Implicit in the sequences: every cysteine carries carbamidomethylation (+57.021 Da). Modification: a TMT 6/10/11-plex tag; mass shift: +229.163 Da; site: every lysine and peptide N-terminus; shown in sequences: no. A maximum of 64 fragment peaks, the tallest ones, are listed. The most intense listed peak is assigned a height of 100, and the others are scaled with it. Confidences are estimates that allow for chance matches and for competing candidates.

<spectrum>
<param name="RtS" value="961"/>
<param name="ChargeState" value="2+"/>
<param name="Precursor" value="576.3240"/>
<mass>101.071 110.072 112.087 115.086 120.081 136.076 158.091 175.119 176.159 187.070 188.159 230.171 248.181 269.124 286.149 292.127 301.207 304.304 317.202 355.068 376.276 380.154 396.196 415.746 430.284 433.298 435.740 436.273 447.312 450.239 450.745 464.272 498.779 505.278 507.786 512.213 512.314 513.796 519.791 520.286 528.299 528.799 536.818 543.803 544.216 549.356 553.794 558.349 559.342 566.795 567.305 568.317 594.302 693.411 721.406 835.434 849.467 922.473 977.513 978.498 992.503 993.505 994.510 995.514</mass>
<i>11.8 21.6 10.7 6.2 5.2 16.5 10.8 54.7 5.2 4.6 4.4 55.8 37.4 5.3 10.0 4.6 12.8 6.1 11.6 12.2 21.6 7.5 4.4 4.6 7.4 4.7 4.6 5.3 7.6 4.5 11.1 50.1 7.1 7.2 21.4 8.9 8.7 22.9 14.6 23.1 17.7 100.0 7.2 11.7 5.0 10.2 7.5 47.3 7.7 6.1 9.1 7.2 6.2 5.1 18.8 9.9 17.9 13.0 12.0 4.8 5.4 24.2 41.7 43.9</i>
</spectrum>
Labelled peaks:
mz,ion
175.12,y1
594.30,y4
835.43,y6
317.20,b1
430.28,b2
558.35,b3
721.41,b4
849.47,b5
977.51,b6
158.09,y1-NH3
286.15,y2-NH3
693.41,a4
101.07,immonium Q
112.09,immonium R-NH3
136.08,immonium Y
230.17,cleaved tag
Best match: SLQYQQR (confidence 0.98)
Formula: C47[13C]4H83N14[15N]O15; Precursor error: +3.2 ppm; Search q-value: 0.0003; Protein match: Speckle targeted PIP5K1A-regulated poly(A) polymerase (Tut1, Q3MHT4); Species: Rattus norvegicus; Measured neutral mass: 1150.633 Da

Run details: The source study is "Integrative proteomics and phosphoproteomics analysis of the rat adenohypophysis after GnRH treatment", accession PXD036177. The sample was sourced from Rattus norvegicus. Recorded for this sample: material: adenohypophysis; multiplexed conditions: negative control and GnRH (gonadorelin) treated. The protease used was trypsin. Measured on Q Exactive HF (HCD).